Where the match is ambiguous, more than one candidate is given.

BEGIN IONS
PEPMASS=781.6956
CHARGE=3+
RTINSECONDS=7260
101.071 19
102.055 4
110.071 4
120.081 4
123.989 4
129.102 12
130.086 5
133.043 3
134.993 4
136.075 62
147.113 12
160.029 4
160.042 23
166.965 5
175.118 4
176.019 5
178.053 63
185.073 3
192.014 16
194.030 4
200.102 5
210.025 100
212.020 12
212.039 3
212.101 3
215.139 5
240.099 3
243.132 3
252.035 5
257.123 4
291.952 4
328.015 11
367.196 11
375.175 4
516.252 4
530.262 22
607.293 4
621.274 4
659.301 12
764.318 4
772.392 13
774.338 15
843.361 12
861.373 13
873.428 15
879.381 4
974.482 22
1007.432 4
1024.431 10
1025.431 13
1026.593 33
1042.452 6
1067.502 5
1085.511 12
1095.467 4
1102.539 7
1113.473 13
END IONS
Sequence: EPGHLEESYAQQTTLEYGYK 99%
Chemical formula: C104H151N25O37; Theoretical neutral mass: 2342.0703 Da; Mass error: -2.3 ppm; Share of listed intensity explained: 48%; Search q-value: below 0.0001; Species: Homo sapiens; Measured neutral mass: 2342.065 Da
Explained peaks: 101.071 is imm. Q | 102.055 is a1 | 110.071 is imm. H | 129.102 is y1-H2O | 130.086 is y1-NH3 | 136.075 is imm. Y | 147.113 is y1 | 200.102 is int. AQ | 215.139 is int. TL | 243.132 is int. LE | 257.123 is y4-NH3++ | 367.196 is y3 | 516.252 is b5-H2O | 530.262 is y4 | 607.293 is y10-NH3++ | 621.274 is b11++ | 659.301 is y5 | 772.392 is y6 | 774.338 is b7-H2O | 861.373 is b8-H2O | 873.428 is y7 | 879.381 is b8 | 974.482 is y8 | 1024.431 is b9-H2O | 1042.452 is b9 | 1085.511 is y9-NH3 | 1095.467 is b10-H2O | 1102.539 is y9 | 1113.473 is b10

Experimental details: Organisms in this study: Homo sapiens and Mus musculus. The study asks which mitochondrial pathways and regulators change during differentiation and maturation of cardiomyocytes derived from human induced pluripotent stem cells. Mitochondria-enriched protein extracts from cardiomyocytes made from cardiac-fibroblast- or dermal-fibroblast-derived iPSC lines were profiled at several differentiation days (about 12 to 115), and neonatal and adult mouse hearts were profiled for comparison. Digestion protease: trypsin. Acquired on Q Exactive.